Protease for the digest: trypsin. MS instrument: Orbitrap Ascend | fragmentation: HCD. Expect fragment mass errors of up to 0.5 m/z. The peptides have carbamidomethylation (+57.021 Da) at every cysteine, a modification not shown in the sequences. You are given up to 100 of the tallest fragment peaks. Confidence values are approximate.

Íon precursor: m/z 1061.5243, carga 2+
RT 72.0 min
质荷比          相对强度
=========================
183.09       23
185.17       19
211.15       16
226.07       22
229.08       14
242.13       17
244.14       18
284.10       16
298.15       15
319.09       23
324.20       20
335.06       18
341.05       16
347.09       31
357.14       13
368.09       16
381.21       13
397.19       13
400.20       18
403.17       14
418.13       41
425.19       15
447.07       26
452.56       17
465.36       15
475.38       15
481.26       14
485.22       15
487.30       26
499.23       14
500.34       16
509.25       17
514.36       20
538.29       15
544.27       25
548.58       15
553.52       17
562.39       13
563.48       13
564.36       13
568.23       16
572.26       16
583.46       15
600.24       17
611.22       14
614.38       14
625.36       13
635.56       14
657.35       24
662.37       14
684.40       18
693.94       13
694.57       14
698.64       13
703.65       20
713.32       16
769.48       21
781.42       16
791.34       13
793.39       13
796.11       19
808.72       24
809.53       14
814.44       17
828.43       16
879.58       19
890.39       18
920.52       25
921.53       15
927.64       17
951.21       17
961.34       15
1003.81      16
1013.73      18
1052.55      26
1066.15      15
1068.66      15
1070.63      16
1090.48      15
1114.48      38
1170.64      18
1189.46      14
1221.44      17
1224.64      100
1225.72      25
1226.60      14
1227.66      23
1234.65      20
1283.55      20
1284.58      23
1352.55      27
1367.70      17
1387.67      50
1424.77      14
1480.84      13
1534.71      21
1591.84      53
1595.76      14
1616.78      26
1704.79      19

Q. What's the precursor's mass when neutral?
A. By the relation M = (m/z − 1.00728) × 2, M is 2121.034 Da.

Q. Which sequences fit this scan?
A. CWALGFYPAEITLTWQR(+10) (99%)

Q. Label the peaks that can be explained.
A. y1 185.17; y3 499.23; y4 600.24; y5 713.32; y6 814.44; y7 927.64; y9++ 564.36; y10 1224.64; y11 1387.67; y11++ 694.57; y12 1534.71; y13 1591.84; y14 1704.79; b2 347.09; b3 418.13; y3-H2O 481.26; b3-H2O 400.20; a2 319.09; p-H2O++ 1052.55; y10 isotope 1225.72

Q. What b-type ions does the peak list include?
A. b2 and b3.